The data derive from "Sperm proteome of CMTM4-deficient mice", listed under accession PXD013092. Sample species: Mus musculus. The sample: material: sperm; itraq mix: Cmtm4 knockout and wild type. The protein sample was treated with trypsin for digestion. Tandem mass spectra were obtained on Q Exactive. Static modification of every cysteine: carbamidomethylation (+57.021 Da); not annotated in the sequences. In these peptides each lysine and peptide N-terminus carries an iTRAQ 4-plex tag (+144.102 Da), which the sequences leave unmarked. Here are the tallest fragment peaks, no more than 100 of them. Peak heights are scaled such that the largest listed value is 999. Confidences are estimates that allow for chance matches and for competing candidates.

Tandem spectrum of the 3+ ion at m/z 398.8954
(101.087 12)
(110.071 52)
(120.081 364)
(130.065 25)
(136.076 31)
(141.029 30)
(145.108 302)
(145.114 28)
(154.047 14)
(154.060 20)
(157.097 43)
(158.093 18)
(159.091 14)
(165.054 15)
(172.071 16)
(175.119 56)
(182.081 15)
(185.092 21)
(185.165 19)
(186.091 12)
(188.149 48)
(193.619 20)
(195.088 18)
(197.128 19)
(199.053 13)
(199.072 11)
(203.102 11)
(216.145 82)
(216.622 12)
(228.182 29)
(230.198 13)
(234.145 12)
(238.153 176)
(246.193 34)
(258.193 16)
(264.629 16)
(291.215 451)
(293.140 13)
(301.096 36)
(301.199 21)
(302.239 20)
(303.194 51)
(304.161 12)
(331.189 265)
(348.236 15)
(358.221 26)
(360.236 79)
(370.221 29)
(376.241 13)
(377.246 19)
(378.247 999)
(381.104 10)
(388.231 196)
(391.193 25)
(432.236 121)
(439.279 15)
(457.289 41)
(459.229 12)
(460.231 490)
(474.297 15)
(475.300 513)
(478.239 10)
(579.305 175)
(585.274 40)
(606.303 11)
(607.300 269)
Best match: WEFIPSK
Confidence in the match: very strong, 99%
Lower-ranked matches: n/a
Modifications: only the fixed ones
Chemical formula: C53[13C]6H87N11[15N]2O13
Calculated mass: 1193.6688 Da
Explained intensity: 78%
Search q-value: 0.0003
Protein's organism: Mus musculus
Residues whose order the peaks leave open: none
Ion assignments: 378.247 -> y2; 475.300 -> y3; 460.231 -> b2; 291.215 -> y1; 120.081 -> imm F; 145.108 -> tag ion; 607.300 -> b3; 331.189 -> b1; 238.153 -> y3(2+); 579.305 -> a3; 432.236 -> a2; 360.236 -> y2-H2O; 303.194 -> a1; 157.097 -> PS-CO internal; 457.289 -> y3-H2O; 185.092 -> PS internal; 159.091 -> imm W